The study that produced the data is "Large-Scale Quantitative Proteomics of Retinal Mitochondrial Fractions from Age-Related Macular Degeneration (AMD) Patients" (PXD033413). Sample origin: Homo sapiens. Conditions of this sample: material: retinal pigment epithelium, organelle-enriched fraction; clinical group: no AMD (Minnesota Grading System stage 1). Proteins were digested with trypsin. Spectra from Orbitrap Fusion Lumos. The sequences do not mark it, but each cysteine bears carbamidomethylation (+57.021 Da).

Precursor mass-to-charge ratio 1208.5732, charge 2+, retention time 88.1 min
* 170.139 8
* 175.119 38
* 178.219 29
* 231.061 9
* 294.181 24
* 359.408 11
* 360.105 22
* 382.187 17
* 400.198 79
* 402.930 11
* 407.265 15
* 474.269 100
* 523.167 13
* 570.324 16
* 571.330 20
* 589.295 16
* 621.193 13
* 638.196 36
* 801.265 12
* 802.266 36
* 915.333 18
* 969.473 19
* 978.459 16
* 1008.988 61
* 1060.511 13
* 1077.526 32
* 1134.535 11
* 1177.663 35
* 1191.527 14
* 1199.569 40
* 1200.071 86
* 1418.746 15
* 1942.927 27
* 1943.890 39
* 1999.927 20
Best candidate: YVHPLTEEAIEEMERDGLER
Match probability: 90%
Alternatives: none in contention
Calculated mass: 2415.1376 Da
Error: -2.4 ppm
Matched intensity: 56%
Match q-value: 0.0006
Protein's organism: Homo sapiens
Residues whose order the peaks leave open: Y1-V2, P4-E8, A9-E11, E12-R15, L18-E19
What each peak is: 175.12 -> y1 +R; 474.27 -> y4 +GLE; 589.30 -> y5 +D; 1134.54 -> y9; 1008.99 -> y17++; 1077.53 -> y18++ +H; 400.20 -> b3 +YVH; 969.47 -> b8; 1942.93 -> b16; 1999.93 -> b17 +G; 382.19 -> b3-H2O; 1199.57 -> p-H2O++; 1200.07 -> p-NH3++